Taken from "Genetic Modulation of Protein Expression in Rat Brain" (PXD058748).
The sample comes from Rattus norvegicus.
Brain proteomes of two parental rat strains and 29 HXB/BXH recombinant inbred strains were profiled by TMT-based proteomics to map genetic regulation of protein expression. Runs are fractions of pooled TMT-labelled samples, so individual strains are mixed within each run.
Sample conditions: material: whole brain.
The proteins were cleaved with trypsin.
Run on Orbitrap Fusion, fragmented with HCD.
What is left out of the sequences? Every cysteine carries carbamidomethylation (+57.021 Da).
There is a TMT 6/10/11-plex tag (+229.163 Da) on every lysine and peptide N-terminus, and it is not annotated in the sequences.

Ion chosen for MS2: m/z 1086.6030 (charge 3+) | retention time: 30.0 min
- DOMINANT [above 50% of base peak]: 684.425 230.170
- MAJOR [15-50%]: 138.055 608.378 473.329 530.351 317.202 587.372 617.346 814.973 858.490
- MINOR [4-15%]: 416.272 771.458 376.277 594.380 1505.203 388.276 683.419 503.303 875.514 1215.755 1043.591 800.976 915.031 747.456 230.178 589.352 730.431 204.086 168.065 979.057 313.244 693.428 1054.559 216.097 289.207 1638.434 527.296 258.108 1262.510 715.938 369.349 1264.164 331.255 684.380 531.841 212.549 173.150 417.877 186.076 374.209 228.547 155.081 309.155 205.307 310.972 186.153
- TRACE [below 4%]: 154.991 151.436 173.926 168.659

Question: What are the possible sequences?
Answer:
- SVSNLQKPTQSISQENTSSVPGGPK [99%]

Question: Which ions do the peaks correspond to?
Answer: 376.277 = y1, 473.329 = y2, 530.351 = y3, 587.372 = y4, 684.425 = y5, 317.202 = b1, 416.272 = b2, 503.303 = b3, 617.346 = b4, 730.431 = b5, 858.490 = b6, 1215.755 = b7, 608.378 = b7^2, 771.458 = b10^2, 814.973 = b11^2, 915.031 = b13^2, 979.057 = b14^2, 1043.591 = b15^2, 289.207 = a1, 388.276 = a2, 589.352 = a4, 155.081 = internal PG, 216.097 = internal QS, 258.108 = internal QE, 309.155 = internal PGGP, 230.170 = whole tag

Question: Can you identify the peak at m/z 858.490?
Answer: The signal at m/z 858.490 is annotated b6: the first 6 residues (SVSNLQ), charge 1+.

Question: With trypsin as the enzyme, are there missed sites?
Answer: No.

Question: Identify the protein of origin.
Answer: Proline-rich coiled-coil 2B (Prrc2b, D3ZZ51), residues 118 to 142.